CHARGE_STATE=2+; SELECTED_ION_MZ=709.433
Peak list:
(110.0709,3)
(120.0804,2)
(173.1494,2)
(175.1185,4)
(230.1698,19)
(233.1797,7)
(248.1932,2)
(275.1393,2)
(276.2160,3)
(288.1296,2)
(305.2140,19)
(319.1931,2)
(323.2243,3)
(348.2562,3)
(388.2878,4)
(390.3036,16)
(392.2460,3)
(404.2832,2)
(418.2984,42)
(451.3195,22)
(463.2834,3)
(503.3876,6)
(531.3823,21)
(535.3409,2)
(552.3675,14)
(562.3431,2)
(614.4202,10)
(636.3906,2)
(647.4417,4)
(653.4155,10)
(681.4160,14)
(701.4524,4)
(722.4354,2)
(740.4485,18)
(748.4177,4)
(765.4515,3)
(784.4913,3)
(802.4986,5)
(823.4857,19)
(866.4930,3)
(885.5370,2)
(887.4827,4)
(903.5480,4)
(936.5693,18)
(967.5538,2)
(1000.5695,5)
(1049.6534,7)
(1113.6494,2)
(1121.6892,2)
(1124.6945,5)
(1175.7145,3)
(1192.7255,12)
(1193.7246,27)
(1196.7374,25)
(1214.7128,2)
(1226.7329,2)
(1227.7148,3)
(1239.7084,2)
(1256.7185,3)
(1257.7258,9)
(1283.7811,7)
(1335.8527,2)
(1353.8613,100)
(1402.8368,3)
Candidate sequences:
  (+304.21)-LLM(+15.99)STTK(+304.21), high, 99%
Modifications: a TMTpro tag on the N-terminus, oxidation on M3 and a TMTpro tag on K7; Explained intensity: 45%; Bond coverage: 6 of 6; Taxon: Mus musculus
Marked peaks: 418.30 b1+, 451.32 y1+, 531.38 b2+, 823.49 y5-CH4SO+, 305.21 cleaved tag, 740.45 y4+, 936.57 y6-CH4SO+, 390.30 a1+, 552.37 y2+, 653.42 y3+, 614.42 b3-CH4SO+, 503.39 a2+, 1000.57 y6+, 802.50 b5-CH4SO+, 701.45 b4-CH4SO+, 887.48 y5+, 903.55 b6-CH4SO+, 866.49 b5+, 765.45 b4+, 535.34 y2-NH3+, 967.55 b6+, 636.39 y3-NH3+, 722.44 y4-H2O+

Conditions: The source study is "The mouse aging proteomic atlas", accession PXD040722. The sample under study is from Mus musculus. Tissue pulverised in liquid nitrogen; whole-tissue lysate in Laemmli buffer or low-soluble fraction after SDS/water washes; S-Trap trypsin digestion, TMT16plex labelling, high-pH RP fractionation; nano-LC C18 on Orbitrap Fusion Lumos, positive DDA. Enzyme used for proteolysis: trypsin. The mass spectrometer was Orbitrap Fusion Lumos.